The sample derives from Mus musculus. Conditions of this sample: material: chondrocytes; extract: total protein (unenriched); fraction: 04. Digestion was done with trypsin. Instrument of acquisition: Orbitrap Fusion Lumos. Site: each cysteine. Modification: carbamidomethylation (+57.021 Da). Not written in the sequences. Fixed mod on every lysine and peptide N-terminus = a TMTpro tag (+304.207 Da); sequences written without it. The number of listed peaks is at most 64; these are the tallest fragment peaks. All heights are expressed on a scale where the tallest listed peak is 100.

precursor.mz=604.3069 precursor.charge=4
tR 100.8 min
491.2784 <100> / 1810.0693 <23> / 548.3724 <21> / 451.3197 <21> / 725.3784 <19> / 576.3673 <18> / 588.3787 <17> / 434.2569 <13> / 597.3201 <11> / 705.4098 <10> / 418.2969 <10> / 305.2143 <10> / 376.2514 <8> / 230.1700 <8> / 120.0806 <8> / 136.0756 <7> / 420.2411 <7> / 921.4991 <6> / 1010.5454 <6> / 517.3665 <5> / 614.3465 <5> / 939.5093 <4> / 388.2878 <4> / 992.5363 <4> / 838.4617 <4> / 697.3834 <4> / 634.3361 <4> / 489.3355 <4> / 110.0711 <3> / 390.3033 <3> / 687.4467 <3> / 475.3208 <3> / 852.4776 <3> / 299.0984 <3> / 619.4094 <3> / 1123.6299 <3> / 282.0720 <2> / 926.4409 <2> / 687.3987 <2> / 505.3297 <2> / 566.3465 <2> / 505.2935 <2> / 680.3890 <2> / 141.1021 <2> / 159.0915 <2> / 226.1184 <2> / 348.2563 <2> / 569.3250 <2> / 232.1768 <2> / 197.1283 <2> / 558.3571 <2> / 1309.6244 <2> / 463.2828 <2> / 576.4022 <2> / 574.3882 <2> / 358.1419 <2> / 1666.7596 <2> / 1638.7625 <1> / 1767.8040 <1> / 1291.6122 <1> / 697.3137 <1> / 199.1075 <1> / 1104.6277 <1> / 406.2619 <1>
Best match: AEEYEFLTPMEEAPK with a sodium ion in place of a proton (+21.982 Da); the site is not settled (0.90)
Protein match: Rho GDP-dissociation inhibitor 1 (Arhgdia, Q99PT1); Position in protein: 153-167; Measured neutral mass: 2413.198 Da
Matched peaks: y1 = 451.3197 | y2 = 548.3724 | y3 = 619.4094 | b1 = 376.2514 | b2 = 505.2935 | b3 = 634.3361 | b5 = 926.4409 | b11 = 1666.7596 | a1 = 348.2563 | a11 = 1638.7625 | F immonium = 120.0806 | Y immonium = 136.0756 | whole tag = 305.2143